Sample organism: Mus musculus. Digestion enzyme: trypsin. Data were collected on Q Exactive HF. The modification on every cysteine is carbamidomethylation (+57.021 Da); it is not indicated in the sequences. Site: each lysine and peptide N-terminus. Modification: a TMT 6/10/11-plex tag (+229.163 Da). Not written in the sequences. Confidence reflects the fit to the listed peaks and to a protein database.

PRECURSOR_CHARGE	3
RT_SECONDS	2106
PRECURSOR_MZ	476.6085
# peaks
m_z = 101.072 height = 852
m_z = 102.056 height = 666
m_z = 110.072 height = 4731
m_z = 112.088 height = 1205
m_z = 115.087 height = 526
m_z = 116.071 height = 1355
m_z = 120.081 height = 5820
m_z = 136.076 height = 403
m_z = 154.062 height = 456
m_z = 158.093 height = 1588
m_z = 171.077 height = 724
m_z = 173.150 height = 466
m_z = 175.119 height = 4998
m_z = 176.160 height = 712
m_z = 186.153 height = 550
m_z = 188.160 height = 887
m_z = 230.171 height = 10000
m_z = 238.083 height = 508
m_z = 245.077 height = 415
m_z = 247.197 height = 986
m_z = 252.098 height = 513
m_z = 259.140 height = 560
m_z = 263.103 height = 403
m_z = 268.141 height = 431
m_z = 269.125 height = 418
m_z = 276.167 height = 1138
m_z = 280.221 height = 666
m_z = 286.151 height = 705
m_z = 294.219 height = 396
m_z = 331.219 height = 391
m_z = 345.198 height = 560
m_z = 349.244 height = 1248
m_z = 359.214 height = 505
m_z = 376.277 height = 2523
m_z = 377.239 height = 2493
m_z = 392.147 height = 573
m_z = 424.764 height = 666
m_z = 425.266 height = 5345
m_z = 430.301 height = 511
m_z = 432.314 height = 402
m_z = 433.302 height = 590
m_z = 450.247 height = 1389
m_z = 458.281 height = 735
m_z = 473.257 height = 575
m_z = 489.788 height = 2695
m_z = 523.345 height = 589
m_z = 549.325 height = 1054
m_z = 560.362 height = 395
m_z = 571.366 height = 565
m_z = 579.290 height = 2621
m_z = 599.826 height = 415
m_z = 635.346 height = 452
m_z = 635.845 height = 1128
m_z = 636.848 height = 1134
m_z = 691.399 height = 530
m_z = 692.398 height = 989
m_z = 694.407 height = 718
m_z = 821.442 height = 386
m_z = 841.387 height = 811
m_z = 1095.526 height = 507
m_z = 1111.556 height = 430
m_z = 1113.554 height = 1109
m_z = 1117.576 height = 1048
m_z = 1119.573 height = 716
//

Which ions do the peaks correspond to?
175.119 -> y(1), 450.247 -> y(3), 579.290 -> y(4), 841.387 -> y(6), 294.219 -> b(1)(2+), 425.266 -> b(3)(2+), 489.788 -> b(4)(2+), 158.093 -> y(1)-17, 286.151 -> y(2)-17, 392.147 -> int FDE, 101.072 -> Imm-Q, 102.056 -> Imm-E, 112.088 -> Imm-R-17, 120.081 -> Imm-F, 230.171 -> cleaved tag

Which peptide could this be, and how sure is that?
KFDEFQR
Probability correct: 98%
Other candidates: nothing close

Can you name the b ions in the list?
b1, b3 and b4.

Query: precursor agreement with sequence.
The theoretical value, m/z 476.6064, yields a relative error of +4.4 ppm.

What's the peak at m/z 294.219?
You are looking at b(1)(2+) at m/z 294.219, which corresponds to the first residue (K), charge 2+.

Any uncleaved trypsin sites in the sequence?
1 missed: after K1.